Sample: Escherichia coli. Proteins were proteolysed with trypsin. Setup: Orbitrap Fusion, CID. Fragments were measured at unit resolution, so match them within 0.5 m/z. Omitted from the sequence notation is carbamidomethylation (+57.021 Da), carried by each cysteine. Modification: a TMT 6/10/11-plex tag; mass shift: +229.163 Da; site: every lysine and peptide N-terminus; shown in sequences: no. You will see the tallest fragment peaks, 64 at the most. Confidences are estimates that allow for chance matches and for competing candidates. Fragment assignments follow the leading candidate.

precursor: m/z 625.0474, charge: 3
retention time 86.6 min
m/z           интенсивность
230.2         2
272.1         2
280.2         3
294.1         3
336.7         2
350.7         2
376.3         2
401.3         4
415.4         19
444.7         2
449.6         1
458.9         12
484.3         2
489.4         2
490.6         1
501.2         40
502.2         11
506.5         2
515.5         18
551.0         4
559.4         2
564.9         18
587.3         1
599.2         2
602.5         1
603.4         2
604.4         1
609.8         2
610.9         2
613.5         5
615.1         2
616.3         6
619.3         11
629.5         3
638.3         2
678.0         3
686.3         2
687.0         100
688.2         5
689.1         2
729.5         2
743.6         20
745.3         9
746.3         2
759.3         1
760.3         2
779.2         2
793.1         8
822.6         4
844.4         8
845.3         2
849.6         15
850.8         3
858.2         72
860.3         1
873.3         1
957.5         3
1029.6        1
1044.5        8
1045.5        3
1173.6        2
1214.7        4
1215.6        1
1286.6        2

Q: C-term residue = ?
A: Arginine, R.

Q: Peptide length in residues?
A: 13 residues.

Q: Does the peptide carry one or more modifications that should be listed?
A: The answer is no.

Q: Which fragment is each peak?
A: 458.9 is y4, 230.2 is y4(2+), 515.5 is y9(2+), 564.9 is y10(2+), 745.3 is b3, 844.4 is b4, 849.6 is b12(2+), 743.6 is y11(2+) or b10(2+), 619.3 is p-H2O(3+), 746.3 is b3 13C, 845.3 is b4 13C

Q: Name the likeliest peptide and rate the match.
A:
1. SAKVWVLGDAGRR: 99%

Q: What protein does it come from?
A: D-fructokinase (Z3624, Q8X4G4), residues 2 to 14.

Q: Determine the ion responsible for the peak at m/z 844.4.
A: m/z 844.4 represents b4, namely the first 4 residues (SAKV), charge 1+.